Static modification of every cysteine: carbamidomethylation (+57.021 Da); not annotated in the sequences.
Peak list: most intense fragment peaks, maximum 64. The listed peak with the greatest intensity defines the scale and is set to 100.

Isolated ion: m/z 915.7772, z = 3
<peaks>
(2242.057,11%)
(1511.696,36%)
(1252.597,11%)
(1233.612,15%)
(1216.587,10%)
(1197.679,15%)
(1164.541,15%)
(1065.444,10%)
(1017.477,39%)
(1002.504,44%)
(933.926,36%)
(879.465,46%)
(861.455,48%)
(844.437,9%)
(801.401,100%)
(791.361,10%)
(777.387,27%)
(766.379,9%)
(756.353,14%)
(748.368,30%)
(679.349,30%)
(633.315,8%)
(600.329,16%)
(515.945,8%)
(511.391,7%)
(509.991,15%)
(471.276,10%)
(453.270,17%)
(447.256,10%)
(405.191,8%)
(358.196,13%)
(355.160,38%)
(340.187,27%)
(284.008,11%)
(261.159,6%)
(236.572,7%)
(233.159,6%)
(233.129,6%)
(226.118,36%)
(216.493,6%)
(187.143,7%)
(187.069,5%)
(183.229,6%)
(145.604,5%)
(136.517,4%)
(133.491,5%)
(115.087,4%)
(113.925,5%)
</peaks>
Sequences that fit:
1) NHNSLLSLPQEPYSFSEPAQQAMR picked at isotope +1: 90%
Formula: C119H182N34O39S | Matched intensity: 55% | Cleavages seen: 8 of 23 | Protein match: Lysosomal alpha-glucosidase (GAA, P10253) | Taxon: Homo sapiens | Precursor neutral mass: 2744.310 Da (M+1 peak)
Fragment annotation: 226.118 = internal PQ, 355.160 = internal PQE, 633.315 = y5, 679.349 = b6, 748.368 = b7-18, 756.353 = y13(2+), 766.379 = b7, 801.401 = y7, 861.455 = b8-18, 879.465 = b8, 1017.477 = y9, 1164.541 = y10, 1216.587 = b11-17, 1233.612 = b11, 1511.696 = y13

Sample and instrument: Taxon: Homo sapiens. Proteolytic enzyme: trypsin. Fragment ions were generated by HCD.